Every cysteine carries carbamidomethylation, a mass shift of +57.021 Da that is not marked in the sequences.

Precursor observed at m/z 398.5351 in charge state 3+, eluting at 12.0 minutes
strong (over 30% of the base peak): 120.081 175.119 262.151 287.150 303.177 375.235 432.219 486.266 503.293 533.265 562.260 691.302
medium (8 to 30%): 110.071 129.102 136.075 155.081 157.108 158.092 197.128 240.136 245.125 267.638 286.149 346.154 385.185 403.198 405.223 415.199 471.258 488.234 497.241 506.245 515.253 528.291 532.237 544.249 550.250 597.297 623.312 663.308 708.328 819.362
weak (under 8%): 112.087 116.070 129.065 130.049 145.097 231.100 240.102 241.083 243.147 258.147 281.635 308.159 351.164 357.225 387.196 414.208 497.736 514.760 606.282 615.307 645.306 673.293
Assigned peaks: y(1) (175.119), y(2) (262.151), y(3) (375.235), y(4) (503.293), b(4) (562.260), b(4)^2 (281.635), b(5) (691.302), b(5)^2 (346.154), b(6) (819.362), y(1)-H2O (157.108), y(1)-NH3 (158.092), y(2)-NH3 (245.125), y(3)-H2O (357.225), y(4)-NH3 (486.266), y(4)-H2O^2 (243.147), y(5)-NH3 (615.307), y(5)-NH3^2 (308.159), y(8)-H2O^2 (514.760), y(8)-NH3^2 (515.253), b(2)-NH3 (287.150), b(4)-H2O (544.249), b(5)-H2O (673.293), a(3) (405.223), a(5) (663.308), prec^2 (597.297), RE internal (286.149), R-NH3 immonium (112.087), F immonium (120.081)
Proposed sequence: FREEEQLSR (near certain, 99%)
Mods: none
Formula: C50H80N16O18
Monoisotopic mass: 1192.5836 Da
Precursor error: -0.1 ppm
Bond coverage: 5 of 8
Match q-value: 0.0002
From protein: Trichohyalin (TCHH, A0A3Q1LZM5)
Location: 767-775
Organism: Bos taurus
Measured neutral mass: 1192.583 Da
Order not fixed by the main ion series: F1-E4

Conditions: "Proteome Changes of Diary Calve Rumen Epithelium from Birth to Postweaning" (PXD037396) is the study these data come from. This sample is of Bos taurus origin. Sample conditions: strain: Holstein; material: rumen epithelium. The digest was prepared with trypsin. Spectra were acquired by HCD fragmentation; the instrument was Q Exactive HF.